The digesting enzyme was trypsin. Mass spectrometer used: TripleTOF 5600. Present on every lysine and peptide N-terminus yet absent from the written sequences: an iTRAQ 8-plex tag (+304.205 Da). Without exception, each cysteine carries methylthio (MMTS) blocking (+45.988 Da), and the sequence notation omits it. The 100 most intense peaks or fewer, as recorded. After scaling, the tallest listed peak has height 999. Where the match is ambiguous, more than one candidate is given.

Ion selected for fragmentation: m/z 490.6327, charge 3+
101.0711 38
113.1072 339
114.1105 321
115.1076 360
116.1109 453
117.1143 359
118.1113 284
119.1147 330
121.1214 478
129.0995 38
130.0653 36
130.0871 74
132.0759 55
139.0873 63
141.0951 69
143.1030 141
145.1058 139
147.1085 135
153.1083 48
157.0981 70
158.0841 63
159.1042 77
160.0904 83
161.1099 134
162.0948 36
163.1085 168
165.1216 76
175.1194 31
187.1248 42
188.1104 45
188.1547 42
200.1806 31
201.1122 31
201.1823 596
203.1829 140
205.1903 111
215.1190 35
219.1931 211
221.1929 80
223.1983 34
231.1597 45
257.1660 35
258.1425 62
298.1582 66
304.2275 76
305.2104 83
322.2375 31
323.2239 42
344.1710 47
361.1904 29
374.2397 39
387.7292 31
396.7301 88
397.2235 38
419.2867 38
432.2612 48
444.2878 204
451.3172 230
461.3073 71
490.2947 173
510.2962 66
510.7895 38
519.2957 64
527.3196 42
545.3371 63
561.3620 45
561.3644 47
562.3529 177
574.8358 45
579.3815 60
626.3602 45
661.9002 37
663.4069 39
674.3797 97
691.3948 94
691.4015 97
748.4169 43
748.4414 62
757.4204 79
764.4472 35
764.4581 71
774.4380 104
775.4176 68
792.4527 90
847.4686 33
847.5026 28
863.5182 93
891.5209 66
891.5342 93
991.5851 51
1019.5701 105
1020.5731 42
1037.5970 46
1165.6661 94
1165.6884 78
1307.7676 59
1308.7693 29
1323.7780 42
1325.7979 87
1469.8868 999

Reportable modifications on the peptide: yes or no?
No, nothing to report.

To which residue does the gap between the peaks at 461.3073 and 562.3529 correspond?
A difference of 101.0456 is observed; it matches threonine (T), residue mass 101.0477.

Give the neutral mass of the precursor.
The calculation (m/z − 1.00728) × 3 returns 1468.876 Da.

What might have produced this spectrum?
RTETVQK (98%)

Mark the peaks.
imm. Q	101.0711
tag reporter	113.1072
tag reporter	114.1105
tag reporter	115.1076
tag reporter	116.1109
tag reporter	117.1143
tag reporter	118.1113
tag reporter	119.1147
tag reporter	121.1214
b1 2+	231.1597
intact tag	305.2104
b4-H2O 2+	387.7292
b4 2+	396.7301
y1	451.3172
b1	461.3073
b6 2+	510.2962
b2-NH3	545.3371
y2-H2O	561.3644
b2	562.3529
y2	579.3815
a3	663.4069
b3-NH3	674.3797
b3	691.4015
a4	764.4581
b4-H2O	774.4380
b4-NH3	775.4176
b4	792.4527
a5	863.5182
b5	891.5209
y6-H2O	991.5851
b6	1019.5701
b6 iso1	1020.5731
prec	1469.8868